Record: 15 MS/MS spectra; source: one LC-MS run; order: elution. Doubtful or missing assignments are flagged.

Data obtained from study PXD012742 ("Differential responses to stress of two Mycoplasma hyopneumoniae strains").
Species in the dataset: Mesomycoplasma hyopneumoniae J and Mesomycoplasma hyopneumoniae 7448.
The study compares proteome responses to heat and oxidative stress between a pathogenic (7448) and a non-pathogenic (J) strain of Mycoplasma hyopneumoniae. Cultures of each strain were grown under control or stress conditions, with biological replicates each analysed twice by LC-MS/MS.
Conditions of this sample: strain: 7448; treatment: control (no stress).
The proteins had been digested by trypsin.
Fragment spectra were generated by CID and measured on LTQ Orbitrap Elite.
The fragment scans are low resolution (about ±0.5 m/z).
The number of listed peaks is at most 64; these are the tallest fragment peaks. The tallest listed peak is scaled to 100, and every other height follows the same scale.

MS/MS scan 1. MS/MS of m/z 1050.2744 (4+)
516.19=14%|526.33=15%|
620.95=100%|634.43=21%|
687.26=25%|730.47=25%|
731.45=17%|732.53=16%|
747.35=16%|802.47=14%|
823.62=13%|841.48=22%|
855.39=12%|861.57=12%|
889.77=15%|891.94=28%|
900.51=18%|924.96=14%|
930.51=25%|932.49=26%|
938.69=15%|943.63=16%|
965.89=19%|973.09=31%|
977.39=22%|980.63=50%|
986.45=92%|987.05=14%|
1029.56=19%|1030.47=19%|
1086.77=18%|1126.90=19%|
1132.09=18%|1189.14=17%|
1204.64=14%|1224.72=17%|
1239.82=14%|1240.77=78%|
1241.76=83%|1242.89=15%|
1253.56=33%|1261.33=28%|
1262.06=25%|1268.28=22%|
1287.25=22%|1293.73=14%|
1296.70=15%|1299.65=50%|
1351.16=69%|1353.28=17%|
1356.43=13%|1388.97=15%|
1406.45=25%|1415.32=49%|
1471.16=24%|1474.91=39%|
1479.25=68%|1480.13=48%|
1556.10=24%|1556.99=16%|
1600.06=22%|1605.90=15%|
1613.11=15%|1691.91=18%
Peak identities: 620.95 -> y13(2+), 634.43 -> b5, 730.47 -> y7, 747.35 -> b6, 841.48 -> y8-NH3, 861.57 -> b7, 986.45 -> b25(3+), 1029.56 -> y10, 1240.77 -> y13, 1262.06 -> y23(2+), 1287.25 -> b22(2+), 1351.16 -> b23(2+), 1415.32 -> b24(2+), 1479.25 -> b25(2+), 1556.10 -> b27(2+)
What it could be: {"NIDKYLNNKGNVSSQQQQQQ(+0.98)QQQQQPGGGNQGSGLIQR at M+1": "60%"}

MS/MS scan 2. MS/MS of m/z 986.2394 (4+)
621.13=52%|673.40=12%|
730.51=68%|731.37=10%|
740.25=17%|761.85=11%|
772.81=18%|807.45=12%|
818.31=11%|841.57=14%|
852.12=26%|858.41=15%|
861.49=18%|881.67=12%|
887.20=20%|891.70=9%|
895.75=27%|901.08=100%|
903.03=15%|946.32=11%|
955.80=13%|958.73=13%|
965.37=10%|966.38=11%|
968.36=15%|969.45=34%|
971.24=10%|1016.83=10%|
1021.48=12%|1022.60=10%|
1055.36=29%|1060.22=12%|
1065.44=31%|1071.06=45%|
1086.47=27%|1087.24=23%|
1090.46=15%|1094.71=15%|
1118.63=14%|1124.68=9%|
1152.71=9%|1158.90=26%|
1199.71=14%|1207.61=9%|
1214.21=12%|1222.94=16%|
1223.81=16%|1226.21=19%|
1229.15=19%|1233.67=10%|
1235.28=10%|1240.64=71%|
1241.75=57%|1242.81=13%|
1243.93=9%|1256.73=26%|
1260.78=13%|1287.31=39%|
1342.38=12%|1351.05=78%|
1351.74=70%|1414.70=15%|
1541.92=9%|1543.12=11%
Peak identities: 621.13 -> y13(2+), 673.40 -> y6, 730.51 -> y7, 731.37 -> y7 iso1, 858.41 -> y8, 861.49 -> b7, 901.08 -> b23(3+), 903.03 -> b16(2+), 1240.64 -> y13, 1241.75 -> y13 iso1, 1256.73 -> b11-H2O or b35(3+), 1287.31 -> b22(2+), 1342.38 -> b23-H2O(2+), 1351.05 -> b23(2+)
What it could be: {"NIDKYLNNKGNVSSQ(+0.98)QQQQQQQQPGGGNQGSGLIQR at M+1": "40%", "NIDKYLNNKGNVSSQQQQQQQQ(+0.98)QPGGGNQGSGLIQR at M+1": "10%", "NIDKYLNNKGN(+0.98)VSSQQQQQQQQ(+0.98)QPGGGNQGSGLIQR": "5%"}

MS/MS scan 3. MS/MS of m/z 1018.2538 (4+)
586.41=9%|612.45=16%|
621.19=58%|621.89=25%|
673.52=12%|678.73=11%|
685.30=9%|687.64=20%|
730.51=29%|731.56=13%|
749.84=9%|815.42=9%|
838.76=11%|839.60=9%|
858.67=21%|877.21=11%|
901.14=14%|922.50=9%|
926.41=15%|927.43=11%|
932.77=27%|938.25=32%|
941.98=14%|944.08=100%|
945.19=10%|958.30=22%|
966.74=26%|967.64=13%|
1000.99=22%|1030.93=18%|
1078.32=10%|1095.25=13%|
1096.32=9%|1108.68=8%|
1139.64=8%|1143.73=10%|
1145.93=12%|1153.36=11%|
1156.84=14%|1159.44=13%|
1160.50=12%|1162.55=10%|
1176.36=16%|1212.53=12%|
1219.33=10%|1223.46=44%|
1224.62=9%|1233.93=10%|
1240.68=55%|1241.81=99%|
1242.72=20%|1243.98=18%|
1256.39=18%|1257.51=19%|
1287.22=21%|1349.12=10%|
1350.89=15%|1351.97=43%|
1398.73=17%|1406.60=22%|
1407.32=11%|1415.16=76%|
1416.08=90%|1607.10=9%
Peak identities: 586.41 -> y5, 673.52 -> y6, 687.64 -> b12(2+) or b18(3+), 838.76 -> b15(2+), 858.67 -> y8, 941.98 -> y18(2+), 944.08 -> b24(3+), 966.74 -> b17(2+), 1030.93 -> b18(2+), 1143.73 -> b10-NH3, 1159.44 -> b20(2+), 1219.33 -> b34(3+), 1223.46 -> b21(2+), 1241.81 -> y13, 1242.72 -> y13 iso1, 1287.22 -> b22(2+), 1398.73 -> y26(2+), 1415.16 -> b24(2+), 1607.10 -> b29(2+)
What it could be: {"NIDKYLNNKGNVSSQQQQQQ(+0.98)QQQQPGGGN(+0.98)QGSGLIQR": "10%", "NIDKYLNNKGN(+0.98)VSSQQQQQQ(+0.98)QQQQPGGGNQGSGLIQR": "10%", "NIDKYLN(+0.98)NKGNVSSQQQQQQ(+0.98)QQQQPGGGNQGSGLIQR": "5%", "NIDKYLNN(+0.98)KGNVSSQQQQQQ(+0.98)QQQQPGGGNQGSGLIQR": "5%"}
The peaks do not settle the modification site.

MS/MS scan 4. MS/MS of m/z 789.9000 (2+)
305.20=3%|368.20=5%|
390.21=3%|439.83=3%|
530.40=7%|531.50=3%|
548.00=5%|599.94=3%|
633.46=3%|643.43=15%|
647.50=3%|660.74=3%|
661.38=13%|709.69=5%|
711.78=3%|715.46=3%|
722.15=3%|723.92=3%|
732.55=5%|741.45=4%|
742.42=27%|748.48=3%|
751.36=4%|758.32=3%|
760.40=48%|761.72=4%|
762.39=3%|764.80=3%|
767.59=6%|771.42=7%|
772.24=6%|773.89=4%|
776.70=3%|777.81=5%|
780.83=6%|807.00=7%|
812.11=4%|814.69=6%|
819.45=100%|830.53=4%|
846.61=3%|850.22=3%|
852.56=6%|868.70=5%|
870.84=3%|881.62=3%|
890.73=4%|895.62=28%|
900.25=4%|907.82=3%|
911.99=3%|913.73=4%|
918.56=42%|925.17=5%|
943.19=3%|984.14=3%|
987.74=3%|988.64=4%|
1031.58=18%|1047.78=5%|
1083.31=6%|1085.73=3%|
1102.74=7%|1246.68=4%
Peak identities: 305.20 -> a4, 390.21 -> b5, 633.46 -> a8, 643.43 -> b8-H2O, 661.38 -> b8, 742.42 -> b9-H2O, 760.40 -> b9, 819.45 -> y9, 918.56 -> y10, 1031.58 -> y11, 1246.68 -> y14
What it could be: {"AGGFGSAIVPSGASTGSR": "90%"}

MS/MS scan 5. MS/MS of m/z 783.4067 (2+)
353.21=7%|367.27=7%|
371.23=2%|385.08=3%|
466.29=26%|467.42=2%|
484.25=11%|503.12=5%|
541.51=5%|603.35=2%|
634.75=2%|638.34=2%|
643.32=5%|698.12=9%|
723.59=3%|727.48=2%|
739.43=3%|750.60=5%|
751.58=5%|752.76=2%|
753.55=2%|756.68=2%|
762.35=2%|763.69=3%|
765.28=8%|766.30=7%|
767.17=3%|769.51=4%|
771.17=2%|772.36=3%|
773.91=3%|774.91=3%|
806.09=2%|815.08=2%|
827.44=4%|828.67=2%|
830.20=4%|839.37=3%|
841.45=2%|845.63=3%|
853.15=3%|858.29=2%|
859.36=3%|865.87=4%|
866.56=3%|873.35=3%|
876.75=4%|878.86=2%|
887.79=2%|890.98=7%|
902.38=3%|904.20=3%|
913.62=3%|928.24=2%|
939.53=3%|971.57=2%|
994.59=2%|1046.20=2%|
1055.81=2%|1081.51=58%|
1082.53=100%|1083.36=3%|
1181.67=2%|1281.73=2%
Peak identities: 367.27 -> b4-H2O, 466.29 -> b5-H2O, 467.42 -> b5-H2O iso1, 484.25 -> b5, 603.35 -> y5, 698.12 -> y12(2+), 1081.51 -> y9, 1281.73 -> y11
What it could be: {"AVITVPAYFDNAQR at M+1": "30%"}

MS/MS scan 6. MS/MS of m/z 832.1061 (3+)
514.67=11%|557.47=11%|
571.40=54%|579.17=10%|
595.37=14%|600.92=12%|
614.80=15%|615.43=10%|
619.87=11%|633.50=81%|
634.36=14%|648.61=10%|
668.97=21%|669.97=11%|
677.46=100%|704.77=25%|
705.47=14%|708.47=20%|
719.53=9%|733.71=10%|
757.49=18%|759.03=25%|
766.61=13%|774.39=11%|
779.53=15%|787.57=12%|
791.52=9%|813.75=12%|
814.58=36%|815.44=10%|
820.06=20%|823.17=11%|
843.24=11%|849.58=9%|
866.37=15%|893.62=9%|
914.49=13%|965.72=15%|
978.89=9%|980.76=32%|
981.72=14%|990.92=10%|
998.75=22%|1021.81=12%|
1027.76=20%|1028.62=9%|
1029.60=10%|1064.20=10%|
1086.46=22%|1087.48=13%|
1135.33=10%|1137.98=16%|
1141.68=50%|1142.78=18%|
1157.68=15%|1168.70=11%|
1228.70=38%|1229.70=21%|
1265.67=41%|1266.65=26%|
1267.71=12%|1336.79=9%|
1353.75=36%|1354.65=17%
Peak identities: 595.37 -> y5, 614.80 -> b13(2+), 633.50 -> y12(2+), 668.97 -> y13(2+), 708.47 -> y6, 757.49 -> b16(2+), 779.53 -> y7, 814.58 -> b17(2+), 893.62 -> b19(2+), 980.76 -> y9, 981.72 -> y9 iso1, 1157.68 -> b12, 1168.70 -> y11, 1228.70 -> b13, 1229.70 -> b13 iso1, 1265.67 -> y12, 1266.65 -> y12 iso1, 1336.79 -> y13
What it could be: {"SKKIGILTSGGDAPGMNSAISFLTK at M+1": "85%"}

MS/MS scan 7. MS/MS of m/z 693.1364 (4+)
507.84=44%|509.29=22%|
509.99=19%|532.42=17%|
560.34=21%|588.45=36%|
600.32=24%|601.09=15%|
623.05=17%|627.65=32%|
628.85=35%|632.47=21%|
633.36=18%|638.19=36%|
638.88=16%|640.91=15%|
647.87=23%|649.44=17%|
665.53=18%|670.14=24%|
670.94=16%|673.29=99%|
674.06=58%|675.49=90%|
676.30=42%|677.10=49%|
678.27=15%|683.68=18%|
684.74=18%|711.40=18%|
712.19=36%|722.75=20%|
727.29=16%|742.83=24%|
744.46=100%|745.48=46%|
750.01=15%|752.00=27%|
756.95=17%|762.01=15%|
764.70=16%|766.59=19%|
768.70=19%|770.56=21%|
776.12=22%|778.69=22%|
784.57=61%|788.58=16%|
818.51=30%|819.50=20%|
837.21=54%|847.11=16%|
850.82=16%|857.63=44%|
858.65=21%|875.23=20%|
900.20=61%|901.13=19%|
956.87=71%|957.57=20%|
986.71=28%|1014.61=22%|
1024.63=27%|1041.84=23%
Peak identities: 588.45 -> y6, 600.32 -> b5-H2O, 623.05 -> b11(2+), 675.49 -> b6, 676.30 -> b6 iso1, 744.46 -> y8, 745.48 -> y8 iso1, 857.63 -> y9, 858.65 -> y9 iso1, 956.87 -> b18(2+), 1041.84 -> y11
What it could be: {"M(+15.99)IELDGTPNKEKLGAN(+0.98)AILGVSLAVAK": "35%", "M(+15.99)IELDGTPN(+0.98)KEKLGANAILGVSLAVAK": "30%", "M(+15.99)IELDGTPNKEKLGANAILGVSLAVAK at M+1": "25%"}

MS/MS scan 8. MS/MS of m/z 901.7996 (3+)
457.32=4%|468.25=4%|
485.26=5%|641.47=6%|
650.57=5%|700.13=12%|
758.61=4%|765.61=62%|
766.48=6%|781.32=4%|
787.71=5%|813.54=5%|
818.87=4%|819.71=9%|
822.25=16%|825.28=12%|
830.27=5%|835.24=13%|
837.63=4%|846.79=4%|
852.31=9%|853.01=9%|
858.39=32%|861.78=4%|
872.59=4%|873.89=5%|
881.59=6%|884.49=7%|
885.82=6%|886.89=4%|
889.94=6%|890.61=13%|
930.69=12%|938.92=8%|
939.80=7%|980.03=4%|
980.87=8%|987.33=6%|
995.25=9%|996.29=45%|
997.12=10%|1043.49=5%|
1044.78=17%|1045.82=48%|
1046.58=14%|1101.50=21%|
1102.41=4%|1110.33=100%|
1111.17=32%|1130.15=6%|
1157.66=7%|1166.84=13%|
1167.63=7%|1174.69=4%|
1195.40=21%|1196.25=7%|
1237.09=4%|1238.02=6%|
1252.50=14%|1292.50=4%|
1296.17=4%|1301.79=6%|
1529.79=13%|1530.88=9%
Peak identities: 457.32 -> a5, 468.25 -> b5-NH3, 485.26 -> b5, 765.61 -> y14(2+), 822.25 -> y15(2+), 825.28 -> y7 or b23(3+), 835.24 -> y23(3+), 858.39 -> b24(3+), 938.92 -> y17(2+), 995.25 -> b19-H2O(2+), 996.29 -> y18(2+), 1043.49 -> b10-H2O, 1045.82 -> y19(2+), 1101.50 -> y20-NH3(2+) or y20-H2O(2+), 1110.33 -> y20(2+), 1166.84 -> y21(2+), 1174.69 -> b11, 1195.40 -> y22(2+), 1237.09 -> b23(2+), 1252.50 -> y23(2+), 1529.79 -> y14, 1530.88 -> y14 iso1
What it could be: {"LSNGIEVNAYIPGEGHNLQEHSIVL": "90%"}

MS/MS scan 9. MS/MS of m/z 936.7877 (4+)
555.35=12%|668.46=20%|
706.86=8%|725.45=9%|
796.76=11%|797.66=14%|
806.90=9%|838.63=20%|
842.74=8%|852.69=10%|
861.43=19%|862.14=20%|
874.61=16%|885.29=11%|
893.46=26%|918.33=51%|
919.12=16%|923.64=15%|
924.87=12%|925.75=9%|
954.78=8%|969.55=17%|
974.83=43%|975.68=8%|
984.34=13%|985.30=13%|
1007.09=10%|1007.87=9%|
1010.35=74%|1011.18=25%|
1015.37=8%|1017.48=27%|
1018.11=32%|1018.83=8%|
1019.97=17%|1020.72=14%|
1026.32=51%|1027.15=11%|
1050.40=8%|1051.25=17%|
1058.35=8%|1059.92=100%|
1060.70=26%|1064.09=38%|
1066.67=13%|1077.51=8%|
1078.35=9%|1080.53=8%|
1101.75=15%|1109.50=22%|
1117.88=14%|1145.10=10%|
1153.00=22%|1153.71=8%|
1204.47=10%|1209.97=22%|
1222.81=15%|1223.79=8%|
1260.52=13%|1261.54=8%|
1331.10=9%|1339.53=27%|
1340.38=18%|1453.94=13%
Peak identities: 555.35 -> b5, 668.46 -> b6, 725.45 -> b7, 797.66 -> y14(2+), 838.63 -> b8, 862.14 -> y15(2+), 918.33 -> y16(2+), 974.83 -> y17(2+), 1010.35 -> y18(2+), 1026.32 -> y29(3+), 1059.92 -> y19(2+), 1064.09 -> y30(3+), 1066.67 -> b10, 1109.50 -> y20(2+) or y10-NH3, 1153.00 -> y21(2+), 1453.94 -> y27(2+)
What it could be: {"AKEIILGIDLGTTNSVVAIIENQKPVVLENPN(+0.98)GKR": "30%", "AKEIILGIDLGTTNSVVAIIEN(+0.98)QKPVVLENPNGKR": "20%", "AKEIILGIDLGTTNSVVAIIENQ(+0.98)KPVVLENPNGKR": "20%", "AKEIILGIDLGTTNSVVAIIENQKPVVLENPNGKR at M+1": "20%"}

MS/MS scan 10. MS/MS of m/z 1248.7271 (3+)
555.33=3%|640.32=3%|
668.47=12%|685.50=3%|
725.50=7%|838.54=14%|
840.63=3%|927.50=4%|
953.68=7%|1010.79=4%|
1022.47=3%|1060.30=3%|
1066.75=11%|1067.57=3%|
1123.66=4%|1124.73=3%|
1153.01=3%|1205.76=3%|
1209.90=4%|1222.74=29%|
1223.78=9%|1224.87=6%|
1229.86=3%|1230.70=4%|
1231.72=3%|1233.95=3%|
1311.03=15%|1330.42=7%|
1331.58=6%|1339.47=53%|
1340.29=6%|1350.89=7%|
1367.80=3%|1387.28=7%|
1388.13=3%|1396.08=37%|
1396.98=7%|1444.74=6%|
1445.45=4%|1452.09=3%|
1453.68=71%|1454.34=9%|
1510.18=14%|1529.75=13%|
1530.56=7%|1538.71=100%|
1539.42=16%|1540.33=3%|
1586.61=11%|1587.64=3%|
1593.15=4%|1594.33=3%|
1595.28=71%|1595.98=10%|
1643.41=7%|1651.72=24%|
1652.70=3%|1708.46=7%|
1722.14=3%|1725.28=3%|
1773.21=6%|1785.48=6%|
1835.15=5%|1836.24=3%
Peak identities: 555.33 -> b5, 668.47 -> b6, 685.50 -> y6, 725.50 -> b7, 838.54 -> b8, 927.50 -> y8, 953.68 -> b9, 1010.79 -> y18(2+), 1060.30 -> y19(2+), 1066.75 -> b10, 1067.57 -> b10 iso1, 1123.66 -> b11, 1205.76 -> y11-NH3, 1222.74 -> y11, 1223.78 -> y11 iso1, 1311.03 -> y24(2+), 1339.47 -> y25(2+), 1387.28 -> y26-H2O(2+), 1396.08 -> y26(2+), 1453.68 -> y27(2+), 1510.18 -> y28(2+), 1538.71 -> y29(2+), 1586.61 -> y30-H2O(2+), 1595.28 -> y30(2+), 1651.72 -> y31(2+), 1708.46 -> y32(2+), 1773.21 -> y33(2+), 1785.48 -> b34(2+)
What it could be: {"AKEIILGIDLGTTNSVVAIIEN(+0.98)QKPVVLENPNGKR": "55%", "AKEIILGIDLGTTNSVVAIIENQ(+0.98)KPVVLENPNGKR": "15%", "AKEIILGIDLGTTN(+0.98)SVVAIIENQKPVVLENPNGKR": "10%"}

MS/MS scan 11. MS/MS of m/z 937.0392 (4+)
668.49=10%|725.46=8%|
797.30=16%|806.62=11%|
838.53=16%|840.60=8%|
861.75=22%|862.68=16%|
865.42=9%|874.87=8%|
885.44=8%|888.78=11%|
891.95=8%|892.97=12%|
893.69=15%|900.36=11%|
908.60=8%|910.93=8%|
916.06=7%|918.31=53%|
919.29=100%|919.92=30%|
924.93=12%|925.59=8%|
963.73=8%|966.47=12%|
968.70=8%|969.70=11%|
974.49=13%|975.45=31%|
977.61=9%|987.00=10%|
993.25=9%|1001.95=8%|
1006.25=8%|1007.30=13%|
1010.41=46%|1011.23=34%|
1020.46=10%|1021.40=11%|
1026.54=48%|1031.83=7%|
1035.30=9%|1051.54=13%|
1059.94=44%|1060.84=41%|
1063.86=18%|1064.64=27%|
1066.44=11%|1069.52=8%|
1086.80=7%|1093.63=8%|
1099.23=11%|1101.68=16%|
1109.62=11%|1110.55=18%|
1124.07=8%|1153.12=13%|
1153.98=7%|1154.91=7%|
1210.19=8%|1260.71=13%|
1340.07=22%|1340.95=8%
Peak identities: 668.49 -> b6, 725.46 -> b7, 797.30 -> y7-H2O or y14(2+), 838.53 -> b8, 893.69 -> y25(3+), 969.70 -> y27(3+), 975.45 -> y17(2+), 1010.41 -> y18(2+), 1026.54 -> y29(3+), 1059.94 -> y19(2+), 1109.62 -> y20(2+) or y10-NH3, 1153.12 -> y21(2+), 1210.19 -> y22(2+), 1260.71 -> y23(2+), 1340.07 -> y25(2+)
What it could be: {"AKEIILGIDLGTTNSVVAIIENQKPVVLEN(+0.98)PNGKR at M+1": "70%", "AKEIILGIDLGTTN(+0.98)SVVAIIENQKPVVLENPNGKR at M+1": "5%"}

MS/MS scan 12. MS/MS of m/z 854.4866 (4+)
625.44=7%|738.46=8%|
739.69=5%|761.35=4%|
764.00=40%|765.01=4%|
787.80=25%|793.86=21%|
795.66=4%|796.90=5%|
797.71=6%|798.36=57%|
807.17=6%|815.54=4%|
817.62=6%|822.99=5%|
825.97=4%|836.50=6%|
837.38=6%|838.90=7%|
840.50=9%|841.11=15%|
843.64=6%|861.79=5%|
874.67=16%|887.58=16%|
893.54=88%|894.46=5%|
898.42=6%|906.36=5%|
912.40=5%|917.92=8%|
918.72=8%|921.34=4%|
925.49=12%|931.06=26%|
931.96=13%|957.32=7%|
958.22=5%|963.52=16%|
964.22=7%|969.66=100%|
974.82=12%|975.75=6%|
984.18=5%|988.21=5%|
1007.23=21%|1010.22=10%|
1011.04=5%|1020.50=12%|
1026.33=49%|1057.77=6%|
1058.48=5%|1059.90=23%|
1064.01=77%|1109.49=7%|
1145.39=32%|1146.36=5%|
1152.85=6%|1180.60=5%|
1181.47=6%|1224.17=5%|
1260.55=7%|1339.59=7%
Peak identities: 625.44 -> b6, 738.46 -> b7, 840.50 -> y23(3+), 893.54 -> y25(3+), 931.06 -> y26(3+), 974.82 -> y17(2+), 1007.23 -> y28(3+), 1010.22 -> y18(2+), 1026.33 -> y9 or y29(3+), 1059.90 -> y19(2+), 1064.01 -> y30(3+), 1145.39 -> b22(2+), 1152.85 -> y21(2+)
What it could be: {"IILGIDLGTTNSVVAIIENQKPVVLENPNGKR": "99%"}

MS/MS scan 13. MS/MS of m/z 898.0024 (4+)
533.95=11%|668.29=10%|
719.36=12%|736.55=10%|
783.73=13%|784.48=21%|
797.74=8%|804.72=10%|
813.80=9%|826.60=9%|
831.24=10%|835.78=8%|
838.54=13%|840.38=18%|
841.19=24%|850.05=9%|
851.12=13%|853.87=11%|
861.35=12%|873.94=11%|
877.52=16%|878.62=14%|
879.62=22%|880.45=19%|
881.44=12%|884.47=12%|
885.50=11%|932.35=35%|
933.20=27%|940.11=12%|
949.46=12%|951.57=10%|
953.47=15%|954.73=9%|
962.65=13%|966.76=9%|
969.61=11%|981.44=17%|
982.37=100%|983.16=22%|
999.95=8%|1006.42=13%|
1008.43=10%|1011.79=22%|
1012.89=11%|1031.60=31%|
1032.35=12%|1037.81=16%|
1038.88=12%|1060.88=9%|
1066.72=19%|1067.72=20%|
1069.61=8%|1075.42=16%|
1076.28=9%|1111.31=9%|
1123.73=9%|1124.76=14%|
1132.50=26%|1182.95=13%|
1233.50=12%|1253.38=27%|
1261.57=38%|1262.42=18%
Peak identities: 838.54 -> b8, 932.35 -> y17(2+), 953.47 -> b9 or y9-NH3, 982.37 -> y18(2+), 1031.60 -> y19(2+), 1066.72 -> b10, 1067.72 -> y10, 1075.42 -> y20(2+), 1123.73 -> b11, 1261.57 -> b24(2+)
What it could be: {"AKEIILGIDLGTTN(+0.98)SVVAIIENQKPVVLENPN(+0.98)GK": "45%", "AKEIILGIDLGTTNSVVAIIENQKPVVLEN(+0.98)PNGK at M+1": "10%", "AKEIILGIDLGTTN(+0.98)SVVAIIENQKPVVLEN(+0.98)PNGK": "10%", "AKEIILGIDLGTTN(+0.98)SVVAIIEN(+0.98)QKPVVLENPNGK": "5%"}

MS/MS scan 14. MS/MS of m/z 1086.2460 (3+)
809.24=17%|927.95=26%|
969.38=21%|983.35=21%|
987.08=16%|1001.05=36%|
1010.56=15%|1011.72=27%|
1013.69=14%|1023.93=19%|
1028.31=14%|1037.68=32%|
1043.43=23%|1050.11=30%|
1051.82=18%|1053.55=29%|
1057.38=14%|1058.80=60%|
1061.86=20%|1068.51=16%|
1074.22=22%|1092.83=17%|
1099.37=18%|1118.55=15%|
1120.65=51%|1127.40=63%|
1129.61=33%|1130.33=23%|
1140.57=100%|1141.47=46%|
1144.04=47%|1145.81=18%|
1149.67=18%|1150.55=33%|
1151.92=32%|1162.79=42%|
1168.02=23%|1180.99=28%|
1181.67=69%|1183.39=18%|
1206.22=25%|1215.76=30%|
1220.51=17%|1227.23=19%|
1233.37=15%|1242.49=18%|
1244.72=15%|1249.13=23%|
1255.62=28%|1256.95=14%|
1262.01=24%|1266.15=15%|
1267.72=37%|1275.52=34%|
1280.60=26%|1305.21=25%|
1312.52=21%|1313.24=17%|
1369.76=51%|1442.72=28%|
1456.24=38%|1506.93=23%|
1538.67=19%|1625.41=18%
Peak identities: 1001.05 -> b19(2+), 1043.43 -> y9, 1058.80 -> b20(2+), 1140.57 -> y10, 1141.47 -> y10 iso1, 1183.39 -> y22(2+), 1255.62 -> y11, 1313.24 -> y24(2+), 1369.76 -> y12, 1442.72 -> b27(2+), 1456.24 -> y27(2+), 1506.93 -> b28(2+)
What it could be: {"VVM(+15.99)PSTPYDTKGLLIAAINDPDPVVFLEPK at M+1": "85%"}

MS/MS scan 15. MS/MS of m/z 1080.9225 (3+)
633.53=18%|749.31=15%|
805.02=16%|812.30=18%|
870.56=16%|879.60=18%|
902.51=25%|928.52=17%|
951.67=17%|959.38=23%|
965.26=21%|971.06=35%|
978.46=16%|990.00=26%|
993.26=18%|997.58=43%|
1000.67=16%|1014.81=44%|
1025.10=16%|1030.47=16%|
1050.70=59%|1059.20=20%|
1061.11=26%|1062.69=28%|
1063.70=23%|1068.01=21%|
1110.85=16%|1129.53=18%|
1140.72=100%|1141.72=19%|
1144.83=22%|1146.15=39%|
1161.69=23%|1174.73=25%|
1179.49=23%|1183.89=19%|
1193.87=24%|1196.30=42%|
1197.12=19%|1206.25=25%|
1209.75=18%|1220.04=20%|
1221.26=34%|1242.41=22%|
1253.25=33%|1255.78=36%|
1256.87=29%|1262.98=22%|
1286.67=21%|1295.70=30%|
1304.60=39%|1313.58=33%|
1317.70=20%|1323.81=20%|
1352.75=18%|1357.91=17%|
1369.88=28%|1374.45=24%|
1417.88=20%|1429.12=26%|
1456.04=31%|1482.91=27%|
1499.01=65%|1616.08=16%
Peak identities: 633.53 -> y5, 879.60 -> b17(2+), 928.52 -> y8, 971.06 -> y27(3+), 993.26 -> b19(2+), 1014.81 -> y28(3+), 1050.70 -> b20(2+), 1140.72 -> y10, 1141.72 -> y10 iso1, 1196.30 -> b23-H2O(2+), 1255.78 -> y11, 1256.87 -> y11 iso1, 1304.60 -> b25(2+), 1313.58 -> y24(2+), 1352.75 -> y12-NH3, 1369.88 -> y12, 1456.04 -> y27(2+), 1482.91 -> y13, 1499.01 -> b28(2+), 1616.08 -> b15
What it could be: {"VVMPSTPYDTKGLLIAAINDPDPVVFLEPK at M+1": "85%"}